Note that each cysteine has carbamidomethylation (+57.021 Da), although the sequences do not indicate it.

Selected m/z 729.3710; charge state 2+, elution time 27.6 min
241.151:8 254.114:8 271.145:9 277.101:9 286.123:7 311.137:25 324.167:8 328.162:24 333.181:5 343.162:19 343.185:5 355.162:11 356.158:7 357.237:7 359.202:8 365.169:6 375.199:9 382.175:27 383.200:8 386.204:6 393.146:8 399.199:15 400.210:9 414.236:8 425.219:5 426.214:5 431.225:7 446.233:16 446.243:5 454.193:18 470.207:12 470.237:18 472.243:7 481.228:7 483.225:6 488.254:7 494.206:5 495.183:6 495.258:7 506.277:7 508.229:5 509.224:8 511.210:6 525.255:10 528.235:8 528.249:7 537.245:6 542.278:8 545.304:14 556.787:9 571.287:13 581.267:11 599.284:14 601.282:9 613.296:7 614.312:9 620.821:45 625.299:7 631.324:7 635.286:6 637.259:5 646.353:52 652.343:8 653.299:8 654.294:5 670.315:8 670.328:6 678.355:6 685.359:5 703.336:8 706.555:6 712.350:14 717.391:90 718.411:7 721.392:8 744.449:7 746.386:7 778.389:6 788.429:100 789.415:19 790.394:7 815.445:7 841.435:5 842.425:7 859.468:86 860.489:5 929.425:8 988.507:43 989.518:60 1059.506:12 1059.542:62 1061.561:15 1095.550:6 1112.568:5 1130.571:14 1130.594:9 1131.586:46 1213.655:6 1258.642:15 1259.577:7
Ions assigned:
- b3-NH3, 311.137
- b3, 328.162
- b4-NH3, 382.175
- y3-NH3, 386.204
- b4, 399.199
- b5, 470.237
- y5, 545.304
- y12-H2O++, 556.787
- a6, 571.287
- b6-H2O, 581.267
- b6, 599.284
- y13-H2O++, 620.821
- y9, 859.468
- y10, 988.507
- y11, 1059.542
- y12-H2O, 1112.568
- y12, 1130.571
- y13, 1258.642
Match: AQQAAETAAAAAAE(me)R(me)
Match probability: 0.25
Not ruled out: AQQAAEATAAAAAE(me)R(me), probability 0.15
These differ by one swap of neighbours.

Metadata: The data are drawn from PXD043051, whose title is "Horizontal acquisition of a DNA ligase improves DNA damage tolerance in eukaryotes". Sample organism: Adineta vaga. Sample details: material: whole animal soluble protein extract. enzyme=trypsin. Spectrometer: timsTOF Pro.